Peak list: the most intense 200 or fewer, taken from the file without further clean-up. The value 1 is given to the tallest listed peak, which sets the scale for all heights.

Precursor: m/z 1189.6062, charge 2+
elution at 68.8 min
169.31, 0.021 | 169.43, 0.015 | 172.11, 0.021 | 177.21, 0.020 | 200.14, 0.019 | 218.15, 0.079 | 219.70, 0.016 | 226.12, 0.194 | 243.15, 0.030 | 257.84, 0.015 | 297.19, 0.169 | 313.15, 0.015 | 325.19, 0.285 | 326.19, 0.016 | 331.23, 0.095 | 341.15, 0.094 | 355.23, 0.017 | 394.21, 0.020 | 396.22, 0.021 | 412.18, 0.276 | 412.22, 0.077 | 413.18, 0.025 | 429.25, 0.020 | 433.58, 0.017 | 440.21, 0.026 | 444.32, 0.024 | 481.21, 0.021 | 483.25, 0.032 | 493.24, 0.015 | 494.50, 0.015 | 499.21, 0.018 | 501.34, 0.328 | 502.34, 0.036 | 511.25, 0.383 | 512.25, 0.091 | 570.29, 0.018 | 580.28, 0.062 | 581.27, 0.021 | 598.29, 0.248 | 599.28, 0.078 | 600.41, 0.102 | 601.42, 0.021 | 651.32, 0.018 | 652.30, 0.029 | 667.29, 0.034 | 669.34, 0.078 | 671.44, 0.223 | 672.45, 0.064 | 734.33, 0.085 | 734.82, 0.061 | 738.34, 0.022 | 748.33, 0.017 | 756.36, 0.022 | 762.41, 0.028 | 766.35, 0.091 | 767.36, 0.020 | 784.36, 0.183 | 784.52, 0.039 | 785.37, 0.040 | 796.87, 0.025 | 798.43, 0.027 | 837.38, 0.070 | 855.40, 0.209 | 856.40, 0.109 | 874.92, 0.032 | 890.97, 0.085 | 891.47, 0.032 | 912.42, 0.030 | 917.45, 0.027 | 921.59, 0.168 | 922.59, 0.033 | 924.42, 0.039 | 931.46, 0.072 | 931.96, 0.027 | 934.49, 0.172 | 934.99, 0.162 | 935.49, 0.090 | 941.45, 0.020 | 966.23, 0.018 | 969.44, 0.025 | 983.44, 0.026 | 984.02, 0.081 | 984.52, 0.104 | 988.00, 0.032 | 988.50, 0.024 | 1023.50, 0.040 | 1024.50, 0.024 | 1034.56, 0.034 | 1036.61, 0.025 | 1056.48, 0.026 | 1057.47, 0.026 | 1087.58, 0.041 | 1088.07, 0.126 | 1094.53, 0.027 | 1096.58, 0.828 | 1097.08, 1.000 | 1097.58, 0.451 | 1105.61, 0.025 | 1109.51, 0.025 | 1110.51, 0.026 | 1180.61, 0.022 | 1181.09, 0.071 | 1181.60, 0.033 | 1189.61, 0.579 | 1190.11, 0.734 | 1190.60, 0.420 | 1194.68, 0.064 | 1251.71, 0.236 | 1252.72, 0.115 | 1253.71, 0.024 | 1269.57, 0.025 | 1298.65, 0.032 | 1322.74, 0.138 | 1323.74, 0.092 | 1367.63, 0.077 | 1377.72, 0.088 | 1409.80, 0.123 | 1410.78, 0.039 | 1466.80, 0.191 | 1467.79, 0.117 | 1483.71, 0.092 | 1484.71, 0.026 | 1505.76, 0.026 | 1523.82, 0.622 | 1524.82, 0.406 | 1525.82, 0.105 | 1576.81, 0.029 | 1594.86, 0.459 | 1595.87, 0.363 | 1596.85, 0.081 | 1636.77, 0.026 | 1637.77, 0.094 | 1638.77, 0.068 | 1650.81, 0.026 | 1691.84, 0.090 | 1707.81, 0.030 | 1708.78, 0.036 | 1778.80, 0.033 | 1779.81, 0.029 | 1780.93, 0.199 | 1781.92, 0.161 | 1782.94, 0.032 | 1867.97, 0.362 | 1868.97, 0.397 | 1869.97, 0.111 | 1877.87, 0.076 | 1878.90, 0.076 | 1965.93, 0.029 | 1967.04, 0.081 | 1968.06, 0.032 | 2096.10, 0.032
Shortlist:
* ADPGAVSWAGGSAGGTDHIAVGLIAK | high, 99%
Elemental formula: C104H164N30O34; Precursor mass error: -2.0 ppm; Bond coverage: 21 of 25; Taxon: Paracoccus denitrificans; Measured neutral mass: 2377.198 Da
Matched peaks: y2-H2O 200.14 | y2 218.15 | internal PGA 226.12 | a4 313.15 | internal PGAV 325.19 | internal PGAV M+1 326.19 | y3 331.23 | b4 341.15 | internal GLIA 355.23 | b5 412.18 | internal PGAVS 412.22 | y4 444.32 | a6 483.25 | b6-H2O 493.24 | y5 501.34 | y5 M+1 502.34 | b6 511.25 | b6 M+1 512.25 | b7 598.29 | y6 600.41 | y6 M+1 601.42 | y7 671.44 | y7 M+1 672.45 | y17 2+ 762.41 | b8-H2O 766.35 | b8-H2O M+1 767.36 | b8 784.36 | y8 784.52 | b8 M+1 785.37 | b9-H2O 837.38 | b9 855.40 | b9 M+1 856.40 | y19 2+ 890.97 | y19 2+ M+1 891.47 | b10 912.42 | y9 921.59 | y9 M+1 922.59 | y20 2+ 934.49 | y20 2+ M+1 934.99 | y20 2+ M+2 935.49 | a11 941.45 | b11 969.44 | y21 2+ 984.02 | y21 2+ M+1 984.52 | y10 1036.61 | b12 1056.48 | y24-H2O 2+ 1087.58 | y24-NH3 2+ 1088.07 | y24 2+ 1096.58 | y24 2+ M+1 1097.08 | y24 2+ M+2 1097.58 | b13-H2O 1109.51 | b13-H2O M+1 1110.51 | precursor-H2O 2+ 1180.61 | precursor-NH3 2+ 1181.09 | precursor-NH3 2+ M+1 1181.60 | precursor 2+ 1189.61 | precursor 2+ M+1 1190.11 | precursor 2+ M+2 1190.60 | y12 1194.68 | y13 1251.71 | y13 M+1 1252.72 | y14 1322.74 | y16 1466.80 | y16 M+1 1467.79 | y17 1523.82 | y17 M+1 1524.82 | y17 M+2 1525.82 | y18 1594.86 | y18 M+1 1595.87 | b20 1778.80 | b20 M+1 1779.81 | y19 1780.93 | y19 M+1 1781.92 | y19 M+2 1782.94 | y20 1867.97 | y20 M+1 1868.97 | y20 M+2 1869.97 | b21 1877.87 | y21 1967.04 | y21 M+1 1968.06

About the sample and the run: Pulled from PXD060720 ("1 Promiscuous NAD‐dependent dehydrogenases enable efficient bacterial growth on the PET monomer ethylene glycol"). This one is from Paracoccus denitrificans SD1. Cell pellets lysed in detergent with heat and sonication, reduced (TCEP), alkylated (iodoacetamide), SP3 cleanup and tryptic digest, C18 desalting; nanoLC C18 reversed-phase, Orbitrap, data-independent acquisition. Conditions of this sample: material: cells. enzyme=trypsin. Instrument and fragmentation method: Orbitrap Exploris 480, HCD.